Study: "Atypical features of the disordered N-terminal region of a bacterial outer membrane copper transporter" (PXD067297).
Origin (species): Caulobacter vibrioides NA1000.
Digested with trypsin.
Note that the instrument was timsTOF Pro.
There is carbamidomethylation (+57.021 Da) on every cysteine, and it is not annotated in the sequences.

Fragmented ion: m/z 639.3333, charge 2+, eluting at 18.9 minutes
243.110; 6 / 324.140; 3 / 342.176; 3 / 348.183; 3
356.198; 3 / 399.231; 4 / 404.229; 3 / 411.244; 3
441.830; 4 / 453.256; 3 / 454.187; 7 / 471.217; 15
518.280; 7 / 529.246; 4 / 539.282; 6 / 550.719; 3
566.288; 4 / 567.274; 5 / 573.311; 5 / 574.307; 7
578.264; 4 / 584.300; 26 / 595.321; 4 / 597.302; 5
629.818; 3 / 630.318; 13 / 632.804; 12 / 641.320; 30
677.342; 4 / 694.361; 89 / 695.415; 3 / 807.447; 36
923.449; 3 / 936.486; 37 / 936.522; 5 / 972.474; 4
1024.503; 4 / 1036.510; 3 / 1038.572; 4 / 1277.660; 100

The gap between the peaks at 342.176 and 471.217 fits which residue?
For a gap of 129.041, the match is glutamate (E), with residue mass 129.043.

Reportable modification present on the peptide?
No, none to report.

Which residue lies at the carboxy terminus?
Arginine, written R.

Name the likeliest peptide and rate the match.
GGQVELPGEHVR
Reliability: 99%

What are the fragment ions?
243.110 [b3] | 342.176 [b4] | 404.229 [y7²⁺] | 411.244 [y3] | 454.187 [b5-NH3] | 471.217 [b5] | 518.280 [y9²⁺] | 566.288 [b6-H2O] | 567.274 [b6-NH3] | 573.311 [y10-H2O²⁺] | 584.300 [b6] | 597.302 [y5] | 630.318 [prec-H2O²⁺] | 677.342 [y6-NH3] | 694.361 [y6] | 807.447 [y7] | 936.486 [y8] | 1277.660 [prec]

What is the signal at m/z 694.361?
The peak at m/z 694.361 belongs to y6, i.e. the last 6 residues (PGEHVR), charge 1+.

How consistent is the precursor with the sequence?
Since the calculated m/z is 639.3335, the error works out to -0.3 ppm.

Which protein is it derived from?
Flagellar biosynthesis protein FlhA (flhA, Q03845), residues 450 to 461.

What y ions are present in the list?
y3, y5, y6, y7, y8 and y9.